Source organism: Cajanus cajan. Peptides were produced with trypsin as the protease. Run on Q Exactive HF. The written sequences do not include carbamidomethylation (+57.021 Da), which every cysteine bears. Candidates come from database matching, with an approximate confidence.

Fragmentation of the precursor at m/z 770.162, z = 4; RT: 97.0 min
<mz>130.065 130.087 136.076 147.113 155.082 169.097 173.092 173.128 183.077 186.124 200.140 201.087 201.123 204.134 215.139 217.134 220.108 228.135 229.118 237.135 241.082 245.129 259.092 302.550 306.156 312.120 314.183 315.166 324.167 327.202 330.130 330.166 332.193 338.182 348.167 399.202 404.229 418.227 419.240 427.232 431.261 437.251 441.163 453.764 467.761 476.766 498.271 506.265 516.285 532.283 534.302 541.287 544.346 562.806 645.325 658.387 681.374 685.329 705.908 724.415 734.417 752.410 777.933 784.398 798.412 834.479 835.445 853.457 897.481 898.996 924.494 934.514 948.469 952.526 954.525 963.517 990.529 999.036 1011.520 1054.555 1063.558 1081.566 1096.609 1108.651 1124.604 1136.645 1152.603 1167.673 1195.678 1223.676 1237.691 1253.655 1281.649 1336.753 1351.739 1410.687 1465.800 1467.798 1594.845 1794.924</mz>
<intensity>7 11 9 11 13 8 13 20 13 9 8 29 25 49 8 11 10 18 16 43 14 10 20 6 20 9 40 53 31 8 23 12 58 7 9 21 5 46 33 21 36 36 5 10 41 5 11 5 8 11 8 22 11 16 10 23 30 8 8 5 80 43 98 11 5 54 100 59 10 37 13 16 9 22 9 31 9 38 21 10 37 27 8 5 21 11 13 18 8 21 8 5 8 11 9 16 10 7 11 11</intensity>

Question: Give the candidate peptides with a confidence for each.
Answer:
1. VHSLPFATVEAEEISGSRPAEVLNLVQGK (0.99)

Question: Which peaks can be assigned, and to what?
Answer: y1 (147.113); y2 (204.134); y3 (332.193); y4 (431.261); y5 (544.346); y6 (658.387); y11 (1167.673); y13^2+ (705.908); y14^2+ (734.417); y15^2+ (777.933); y16^2+ (834.479); y17^2+ (898.996); y18^2+ (963.517); y19^2+ (999.036); y20^2+ (1063.558); b2 (237.135); b3 (324.167); b4 (437.251); b5 (534.302); b6 (681.374); b7 (752.410); b8 (853.457); b8^2+ (427.232); b9 (952.526); b9^2+ (476.766); b10 (1081.566); b10^2+ (541.287); b11 (1152.603); b12 (1281.649); b13 (1410.687); y1-NH3 (130.087); y2-H2O (186.124); y3-H2O (314.183); y3-NH3 (315.166); y19-NH3^2+ (990.529); y20-H2O^2+ (1054.555); b3-H2O (306.156); b4-H2O (419.240); b8-H2O (835.445); b8-H2O^2+ (418.227); b9-H2O (934.514); b9-H2O^2+ (467.761); b10-H2O^2+ (532.283); a7 (724.415); a11 (1124.604); a12 (1253.655); AT-H2O internal (155.082); PA internal (169.097); AT internal (173.092); SL-CO internal (173.128); EA-H2O internal (183.077); LN-CO internal (200.140); EA internal (201.087); SL internal (201.123); PF-CO internal (217.134); LN internal (228.135); VE internal (229.118); EE-H2O internal (241.082); PF internal (245.129); EE internal (259.092); EAE-H2O internal (312.120); VLN internal (327.202); EAE internal (330.130); TVE internal (330.166); HSL internal (338.182); PFATV internal (516.285); PFATVE internal (645.325)

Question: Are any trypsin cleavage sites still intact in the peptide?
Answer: Missed cleavages: none.